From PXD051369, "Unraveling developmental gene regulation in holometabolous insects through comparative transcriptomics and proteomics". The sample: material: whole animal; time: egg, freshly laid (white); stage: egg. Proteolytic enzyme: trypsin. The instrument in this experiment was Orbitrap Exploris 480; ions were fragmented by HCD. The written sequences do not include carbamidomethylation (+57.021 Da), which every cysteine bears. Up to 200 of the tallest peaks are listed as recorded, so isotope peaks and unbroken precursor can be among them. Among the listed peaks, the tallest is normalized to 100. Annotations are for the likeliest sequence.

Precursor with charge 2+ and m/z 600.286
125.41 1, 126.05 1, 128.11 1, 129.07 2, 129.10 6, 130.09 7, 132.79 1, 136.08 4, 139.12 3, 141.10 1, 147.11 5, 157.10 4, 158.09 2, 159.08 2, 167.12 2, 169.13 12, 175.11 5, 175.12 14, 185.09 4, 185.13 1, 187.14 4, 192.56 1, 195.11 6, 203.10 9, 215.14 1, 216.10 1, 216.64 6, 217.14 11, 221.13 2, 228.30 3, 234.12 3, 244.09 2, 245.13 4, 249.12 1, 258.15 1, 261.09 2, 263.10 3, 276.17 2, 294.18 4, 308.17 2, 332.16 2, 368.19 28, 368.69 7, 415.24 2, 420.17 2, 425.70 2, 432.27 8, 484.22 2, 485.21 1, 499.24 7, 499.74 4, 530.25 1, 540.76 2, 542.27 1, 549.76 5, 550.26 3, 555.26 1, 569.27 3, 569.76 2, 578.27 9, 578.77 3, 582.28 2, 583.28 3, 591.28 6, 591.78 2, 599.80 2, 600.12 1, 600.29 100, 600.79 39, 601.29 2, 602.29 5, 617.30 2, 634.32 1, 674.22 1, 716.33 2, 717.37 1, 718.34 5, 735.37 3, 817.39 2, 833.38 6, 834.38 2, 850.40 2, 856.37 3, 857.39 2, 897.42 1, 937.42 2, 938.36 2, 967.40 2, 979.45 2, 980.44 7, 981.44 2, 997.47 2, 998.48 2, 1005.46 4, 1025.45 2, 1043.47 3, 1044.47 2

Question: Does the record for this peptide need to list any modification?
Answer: No reportable modification.

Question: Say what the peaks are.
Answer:
  175.12 y1
  432.27 y3
  634.32 y5
  735.37 y6
  368.19 y6(2+)
  850.40 y7
  425.70 y7(2+)
  997.47 y8
  499.24 y8(2+)
  549.76 y9(2+)
  203.10 b2
  1025.45 b9
  158.09 y1-17
  415.24 y3-17
  617.30 y5-17
  717.37 y6-18
  718.34 y6-17
  833.38 y7-17
  979.45 y8-18
  980.44 y8-17
  540.76 y9-18(2+)
  185.09 b2-18
  332.16 b3-18
  175.11 a2
  591.28 p-18(2+)
  221.13 internal TF-28
  249.12 internal TF
  263.10 internal FD
  368.69 y6(2+) 13C
  499.74 y8(2+) 13C
  550.26 y9(2+) 13C
  591.78 p-18(2+) 13C
  981.44 y8-17 13C

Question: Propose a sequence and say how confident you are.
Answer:
1) TTFDTSDTRR | secure, 99%

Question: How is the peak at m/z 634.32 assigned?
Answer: The ion y5 accounts for m/z 634.32: the last 5 residues (SDTRR), charge 1+.

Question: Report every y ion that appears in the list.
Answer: y1, y3, y5, y6, y7, y8 and y9.

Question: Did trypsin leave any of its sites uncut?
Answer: Missed cleavages: 1; C-terminal to R9.

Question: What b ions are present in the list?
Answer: b2 and b9.